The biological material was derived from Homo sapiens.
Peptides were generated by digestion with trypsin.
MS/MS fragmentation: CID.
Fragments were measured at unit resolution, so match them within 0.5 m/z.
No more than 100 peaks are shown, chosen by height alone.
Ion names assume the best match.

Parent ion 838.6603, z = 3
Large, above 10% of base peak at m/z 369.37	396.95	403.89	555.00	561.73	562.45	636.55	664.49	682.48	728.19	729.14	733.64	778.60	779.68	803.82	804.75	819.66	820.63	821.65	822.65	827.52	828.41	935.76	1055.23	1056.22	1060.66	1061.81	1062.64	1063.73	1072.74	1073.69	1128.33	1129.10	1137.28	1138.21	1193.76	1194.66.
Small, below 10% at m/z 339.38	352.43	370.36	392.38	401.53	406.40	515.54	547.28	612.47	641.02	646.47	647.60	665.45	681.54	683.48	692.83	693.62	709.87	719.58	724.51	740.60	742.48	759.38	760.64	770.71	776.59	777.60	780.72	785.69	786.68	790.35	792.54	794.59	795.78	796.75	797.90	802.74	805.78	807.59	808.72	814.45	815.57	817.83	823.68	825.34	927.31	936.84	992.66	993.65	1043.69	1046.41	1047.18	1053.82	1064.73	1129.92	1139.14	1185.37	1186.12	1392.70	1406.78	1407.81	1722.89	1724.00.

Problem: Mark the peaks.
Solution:
y3: 392.38
y6^2+: 396.95
y9^2+: 555.00
y10^2+: 612.47
y11^2+: 641.02
y12^2+: 728.19
b13^2+: 760.64
y16^2+: 935.76
y17^2+: 992.66
b9: 1060.66
y18^2+: 1072.74
y19^2+: 1137.28
y20^2+: 1193.76

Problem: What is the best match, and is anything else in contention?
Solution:
1. KLEC[Carbamidomethyl]NGENDC[Propionamide]GDNSDERDC[Carbamidomethyl]GR | 0.85
2. another sequence or form | 0.15

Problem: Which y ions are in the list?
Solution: y3, y6, y9, y10, y11, y12, y16, y17, y18, y19 and y20.

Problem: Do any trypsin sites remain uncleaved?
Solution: The count is 2, after K1 and R17.

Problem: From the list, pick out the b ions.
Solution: b9 and b13.

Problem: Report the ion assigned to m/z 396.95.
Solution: mz=396.95; ion=y6^2+; description=the last 6 residues (ERDCGR), charge 2+